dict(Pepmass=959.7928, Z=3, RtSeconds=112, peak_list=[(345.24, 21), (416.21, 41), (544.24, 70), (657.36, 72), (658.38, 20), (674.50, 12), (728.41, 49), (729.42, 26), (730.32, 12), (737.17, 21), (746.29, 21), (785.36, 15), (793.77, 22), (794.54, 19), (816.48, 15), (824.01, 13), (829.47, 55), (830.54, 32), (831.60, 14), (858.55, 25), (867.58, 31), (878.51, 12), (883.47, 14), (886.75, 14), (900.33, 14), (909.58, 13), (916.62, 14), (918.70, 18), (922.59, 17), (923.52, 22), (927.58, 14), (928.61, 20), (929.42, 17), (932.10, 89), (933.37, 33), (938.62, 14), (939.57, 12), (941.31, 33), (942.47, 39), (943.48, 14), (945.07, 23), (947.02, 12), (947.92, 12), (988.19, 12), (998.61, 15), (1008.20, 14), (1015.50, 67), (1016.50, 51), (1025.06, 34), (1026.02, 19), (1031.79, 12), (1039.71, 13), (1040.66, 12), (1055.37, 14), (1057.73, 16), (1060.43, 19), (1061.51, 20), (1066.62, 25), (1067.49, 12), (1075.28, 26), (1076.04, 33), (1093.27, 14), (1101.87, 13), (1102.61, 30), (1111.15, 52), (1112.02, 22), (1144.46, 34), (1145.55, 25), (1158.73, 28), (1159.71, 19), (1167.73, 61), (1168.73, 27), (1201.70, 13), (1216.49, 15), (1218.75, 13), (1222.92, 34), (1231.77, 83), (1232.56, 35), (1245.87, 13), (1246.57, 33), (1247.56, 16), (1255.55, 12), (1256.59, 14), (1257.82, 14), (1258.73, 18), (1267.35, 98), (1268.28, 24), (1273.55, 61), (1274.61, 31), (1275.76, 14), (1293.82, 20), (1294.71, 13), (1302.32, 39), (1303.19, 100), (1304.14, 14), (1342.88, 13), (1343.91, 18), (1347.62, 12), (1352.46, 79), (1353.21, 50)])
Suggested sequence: RDDPDFWQSVTGSIEEGETALQAAVR, 90%
PTMs: none; Elemental formula: C123H189N35O45; Theoretical neutral mass: 2876.3577 Da; Backbone bonds with an ion: 12 of 25; Neutral mass: 2876.357 Da; Order taken from the database: R1-Q8, S9-V10, G12-I14, G17-E18, A24-R26
Fragment annotation: y3 = 345.24; y4 = 416.21; y5 = 544.24; y6 = 657.36; y6+i = 658.38; b11(2+) = 674.50; y7 = 728.41; y7+i = 729.42; b6 or b13(2+) = 746.29; y16(2+) = 816.48; y8 = 829.47; y8+i = 830.54; b15(2+) = 867.58; y18(2+) = 909.58; b16(2+) = 932.10; y10 = 1015.50; y10+i = 1016.50; b18(2+) = 1025.06; b8 = 1060.43; y20(2+) or b19-H2O(2+) = 1066.62; b20(2+) = 1111.15; y11 = 1144.46; y11+i = 1145.55; b21(2+) = 1167.73; b22(2+) = 1231.77; b10 or y23(2+) = 1246.57; y12-H2O = 1255.55; y12-NH3 = 1256.59; b23(2+) = 1267.35; y12 = 1273.55; y12+i = 1274.61; b11 = 1347.62

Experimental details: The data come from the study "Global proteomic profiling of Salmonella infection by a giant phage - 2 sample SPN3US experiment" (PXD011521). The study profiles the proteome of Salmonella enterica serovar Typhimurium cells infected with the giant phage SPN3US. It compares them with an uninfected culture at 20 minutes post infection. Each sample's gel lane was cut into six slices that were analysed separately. Peptides were produced with trypsin as the protease. MS/MS acquired on LTQ Orbitrap Velos. Low-resolution MS/MS; allow 0.5 m/z on fragment masses.